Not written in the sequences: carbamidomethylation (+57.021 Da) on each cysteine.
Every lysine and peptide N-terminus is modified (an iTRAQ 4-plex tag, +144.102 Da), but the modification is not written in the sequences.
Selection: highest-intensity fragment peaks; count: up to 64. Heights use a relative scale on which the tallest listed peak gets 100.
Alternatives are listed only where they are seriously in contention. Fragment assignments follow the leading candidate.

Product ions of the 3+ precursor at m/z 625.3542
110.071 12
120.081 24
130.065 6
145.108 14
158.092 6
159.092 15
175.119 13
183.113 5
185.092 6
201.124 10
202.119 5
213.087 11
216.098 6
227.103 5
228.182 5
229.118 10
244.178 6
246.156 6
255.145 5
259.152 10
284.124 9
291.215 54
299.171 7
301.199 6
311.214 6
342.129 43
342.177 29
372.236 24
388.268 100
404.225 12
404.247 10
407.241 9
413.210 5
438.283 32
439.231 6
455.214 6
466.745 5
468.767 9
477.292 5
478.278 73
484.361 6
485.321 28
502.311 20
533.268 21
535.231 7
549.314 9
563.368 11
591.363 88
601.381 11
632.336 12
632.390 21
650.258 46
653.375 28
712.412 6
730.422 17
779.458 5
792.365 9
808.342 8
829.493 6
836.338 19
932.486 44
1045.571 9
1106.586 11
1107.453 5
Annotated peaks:
291.22  y1
388.27  y2
502.31  y3
601.38  y4
730.42  y5
829.49  y6
244.18  b1
407.24  b2
478.28  b3
591.36  b4
932.49  b7
1045.57  b8
712.41  y5-H2O
563.37  a4
201.12  internal DL-CO
227.10  internal PE
229.12  internal DL
342.13  internal PED
455.21  internal LPED
145.11  whole tag
Candidate sequences:
  VYALPEDLVEVNPK, 99%
PTMs: only the fixed ones
Formula: C81[13C]6H140N18[15N]2O25
Calculated mass: 1873.0441 Da
Explained intensity: 50%
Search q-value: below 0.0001
From protein: Plastin-2 (Lcp1, Q61233)
Residues: 597-610
Neutral mass: 1873.041 Da
Stretches of unproven order: P5-D7

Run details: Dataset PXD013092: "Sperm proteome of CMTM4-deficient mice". Biological source: Mus musculus. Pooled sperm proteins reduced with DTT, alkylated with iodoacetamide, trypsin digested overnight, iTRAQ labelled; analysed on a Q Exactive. Recorded for this sample: material: sperm; itraq mix: Cmtm4 knockout and wild type. The protease here was trypsin. Spectra were acquired on Q Exactive.